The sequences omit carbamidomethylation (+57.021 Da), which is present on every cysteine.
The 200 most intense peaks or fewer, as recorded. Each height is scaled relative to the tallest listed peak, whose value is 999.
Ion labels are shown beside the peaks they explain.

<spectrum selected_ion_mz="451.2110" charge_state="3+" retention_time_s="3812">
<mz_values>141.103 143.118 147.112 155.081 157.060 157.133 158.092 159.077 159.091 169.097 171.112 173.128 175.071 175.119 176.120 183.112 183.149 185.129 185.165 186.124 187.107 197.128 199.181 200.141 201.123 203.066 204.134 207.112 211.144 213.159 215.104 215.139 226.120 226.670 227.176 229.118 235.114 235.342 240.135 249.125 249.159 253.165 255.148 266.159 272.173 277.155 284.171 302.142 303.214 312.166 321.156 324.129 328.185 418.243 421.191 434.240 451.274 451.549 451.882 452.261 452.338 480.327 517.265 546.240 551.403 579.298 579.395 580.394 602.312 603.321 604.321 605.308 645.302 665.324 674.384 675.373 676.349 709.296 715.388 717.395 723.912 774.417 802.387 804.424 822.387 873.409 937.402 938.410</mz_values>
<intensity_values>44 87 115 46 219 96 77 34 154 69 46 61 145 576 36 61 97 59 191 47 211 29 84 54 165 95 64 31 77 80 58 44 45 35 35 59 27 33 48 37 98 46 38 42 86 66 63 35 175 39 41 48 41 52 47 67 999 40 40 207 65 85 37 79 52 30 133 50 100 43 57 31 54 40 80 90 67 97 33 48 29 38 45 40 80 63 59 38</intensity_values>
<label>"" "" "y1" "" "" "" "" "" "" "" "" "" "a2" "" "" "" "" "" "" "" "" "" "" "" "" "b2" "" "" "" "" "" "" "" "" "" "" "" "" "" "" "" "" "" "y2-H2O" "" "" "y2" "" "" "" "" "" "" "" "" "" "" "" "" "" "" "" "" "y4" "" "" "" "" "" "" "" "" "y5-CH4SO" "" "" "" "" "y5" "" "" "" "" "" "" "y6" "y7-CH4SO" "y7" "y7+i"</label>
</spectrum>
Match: SDVLDLYDM(+15.99)HK
Match confidence: fairly confident, 90%
Formula: C58H90N14O21S
Mass error: -1.0 ppm
Matched intensity: 12%
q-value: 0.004
Protein: Anti-sigma factor, negative regulator of sigma24 activity (rseB, Q1LKM6)
Species: Cupriavidus metallidurans
Observed mass: 1350.611 Da
Residues whose order the peaks leave open: S1-D2, V3-L4, D8-M9

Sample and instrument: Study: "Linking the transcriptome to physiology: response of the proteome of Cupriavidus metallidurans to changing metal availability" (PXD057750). Sampled organism(s): Cupriavidus metallidurans CH34. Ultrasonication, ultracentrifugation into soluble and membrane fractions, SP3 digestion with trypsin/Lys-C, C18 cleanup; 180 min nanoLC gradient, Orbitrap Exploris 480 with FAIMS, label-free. Recorded for this sample: medium: Tris-buffered mineral salt medium with sodium gluconate. The protease used was trypsin. Fragmentation: HCD; instrument: Orbitrap Exploris 480.